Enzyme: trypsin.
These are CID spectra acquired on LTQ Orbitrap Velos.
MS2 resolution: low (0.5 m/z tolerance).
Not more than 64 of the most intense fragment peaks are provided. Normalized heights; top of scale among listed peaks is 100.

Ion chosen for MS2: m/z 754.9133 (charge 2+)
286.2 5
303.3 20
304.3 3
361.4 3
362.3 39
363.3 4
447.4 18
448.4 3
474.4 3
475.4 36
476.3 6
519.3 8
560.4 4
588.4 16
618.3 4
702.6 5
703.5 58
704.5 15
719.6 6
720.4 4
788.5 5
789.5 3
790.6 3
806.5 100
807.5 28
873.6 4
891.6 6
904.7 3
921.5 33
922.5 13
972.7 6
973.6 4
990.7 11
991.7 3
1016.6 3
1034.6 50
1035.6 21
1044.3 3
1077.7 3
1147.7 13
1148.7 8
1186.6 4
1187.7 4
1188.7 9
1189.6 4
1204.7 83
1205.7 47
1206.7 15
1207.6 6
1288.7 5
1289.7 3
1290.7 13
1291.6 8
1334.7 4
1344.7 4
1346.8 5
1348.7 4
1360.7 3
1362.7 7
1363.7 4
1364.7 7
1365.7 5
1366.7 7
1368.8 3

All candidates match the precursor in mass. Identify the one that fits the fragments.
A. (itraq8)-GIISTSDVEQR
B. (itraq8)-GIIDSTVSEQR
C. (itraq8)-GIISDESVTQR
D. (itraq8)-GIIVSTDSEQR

Selected: B, (itraq8)-GIIDSTVSEQR.

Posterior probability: 99%
Explained peaks: y2-NH3 286.2, y2 303.3, b1 362.3, b1 M+1 363.3, a2 447.4, b2 475.4, b2 M+1 476.3, y4 519.3, a3 560.4, b3 588.4, y5 618.3, b4 703.5, b4 M+1 704.5, y6 719.6, y7-H2O 788.5, b5 790.6, y7 806.5, y7 M+1 807.5, b6-H2O 873.6, b6 891.6, y8 921.5, y8 M+1 922.5, b7-H2O 972.7, b7-H2O M+1 973.6, b7 990.7, b7 M+1 991.7, y9-H2O 1016.6, y9 1034.6, y9 M+1 1035.6, b8 1077.7, y10 1147.7, y10 M+1 1148.7, b9-H2O 1188.7, b9-H2O M+1 1189.6, b10 1334.7